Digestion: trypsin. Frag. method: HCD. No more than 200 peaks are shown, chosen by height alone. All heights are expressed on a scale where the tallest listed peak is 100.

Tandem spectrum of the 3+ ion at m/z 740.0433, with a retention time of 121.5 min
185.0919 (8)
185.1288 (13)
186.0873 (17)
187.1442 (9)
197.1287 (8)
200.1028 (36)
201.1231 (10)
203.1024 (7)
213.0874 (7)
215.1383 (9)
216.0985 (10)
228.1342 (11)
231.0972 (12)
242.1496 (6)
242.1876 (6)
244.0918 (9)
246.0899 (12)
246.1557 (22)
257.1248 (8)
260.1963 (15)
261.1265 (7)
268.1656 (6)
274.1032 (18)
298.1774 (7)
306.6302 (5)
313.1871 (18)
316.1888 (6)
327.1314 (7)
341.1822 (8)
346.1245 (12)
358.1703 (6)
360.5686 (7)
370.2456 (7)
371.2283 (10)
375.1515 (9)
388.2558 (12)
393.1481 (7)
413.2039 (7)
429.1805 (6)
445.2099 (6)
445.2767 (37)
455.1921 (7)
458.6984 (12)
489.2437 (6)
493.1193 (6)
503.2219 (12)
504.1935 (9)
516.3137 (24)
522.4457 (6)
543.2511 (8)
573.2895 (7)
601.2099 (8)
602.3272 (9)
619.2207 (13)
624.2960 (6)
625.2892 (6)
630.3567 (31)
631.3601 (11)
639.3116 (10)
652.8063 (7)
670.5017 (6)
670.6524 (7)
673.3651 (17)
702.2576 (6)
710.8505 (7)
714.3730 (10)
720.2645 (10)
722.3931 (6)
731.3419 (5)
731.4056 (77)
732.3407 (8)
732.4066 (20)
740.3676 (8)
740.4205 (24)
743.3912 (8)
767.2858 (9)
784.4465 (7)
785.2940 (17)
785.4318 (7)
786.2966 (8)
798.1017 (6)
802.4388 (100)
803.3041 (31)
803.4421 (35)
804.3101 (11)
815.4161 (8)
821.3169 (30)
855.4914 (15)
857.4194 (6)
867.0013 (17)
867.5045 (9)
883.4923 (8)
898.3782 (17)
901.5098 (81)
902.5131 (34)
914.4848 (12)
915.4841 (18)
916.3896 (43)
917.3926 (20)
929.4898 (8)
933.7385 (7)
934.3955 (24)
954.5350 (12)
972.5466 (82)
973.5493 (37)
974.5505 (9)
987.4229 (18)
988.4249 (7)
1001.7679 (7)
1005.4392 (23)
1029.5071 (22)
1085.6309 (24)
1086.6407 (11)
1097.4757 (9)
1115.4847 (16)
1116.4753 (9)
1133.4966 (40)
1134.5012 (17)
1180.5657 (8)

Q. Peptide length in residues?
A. It contains 22 residues.

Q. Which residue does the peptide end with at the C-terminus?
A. Lysine (K).

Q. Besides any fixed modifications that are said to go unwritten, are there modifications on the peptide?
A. No reportable modification.

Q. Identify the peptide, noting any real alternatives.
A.
  SGETEDTTIAQIAVATNAGQIK: 0.99

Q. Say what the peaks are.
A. 260.1963 = y2, 388.2558 = y3, 445.2767 = y4, 516.3137 = y5, 630.3567 = y6, 731.4056 = y7, 802.4388 = y8, 901.5098 = y9, 972.5466 = y10, 1085.6309 = y11, 274.1032 = b3, 375.1515 = b4, 504.1935 = b5, 619.2207 = b6, 720.2645 = b7, 821.3169 = b8, 934.3955 = b9, 1005.4392 = b10, 1133.4966 = b11, 242.1876 = y2-18, 370.2456 = y3-18, 371.2283 = y3-17, 714.3730 = y7-17, 883.4923 = y9-18, 954.5350 = y10-18, 601.2099 = b6-18, 702.2576 = b7-18, 803.3041 = b8-18, 916.3896 = b9-18, 987.4229 = b10-18, 1115.4847 = b11-18, 185.0919 = int TT-18, 185.1288 = int IA, 186.0873 = int NA, 187.1442 = int TI-28, 197.1287 = int TI-18, 200.1028 = int AQ, 203.1024 = int TT, 213.0874 = int ET-18, 215.1383 = int TI, 216.0985 = int TN, 231.0972 = int ET, 242.1496 = int QI, 257.1248 = int AGQ, 298.1774 = int TTI-18, 313.1871 = int IAQ, 316.1888 = int TTI, 346.1245 = int TED, 358.1703 = int ATNA, 631.3601 = y6 13C, 732.4066 = y7 13C, 803.4421 = y8 13C, 804.3101 = b8-18 13C, 902.5131 = y9 13C, 917.3926 = b9-18 13C, 973.5493 = y10 13C, 974.5505 = y10 13C2, 988.4249 = b10-18 13C, 1086.6407 = y11 13C, 1134.5012 = b11 13C

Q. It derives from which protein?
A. Enolase 2 (eno2, Q8KG25), residues 379 to 400.

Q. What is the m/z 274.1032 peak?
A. m/z 274.1032 is labelled b3, which refers to the first 3 residues (SGE), charge 1+.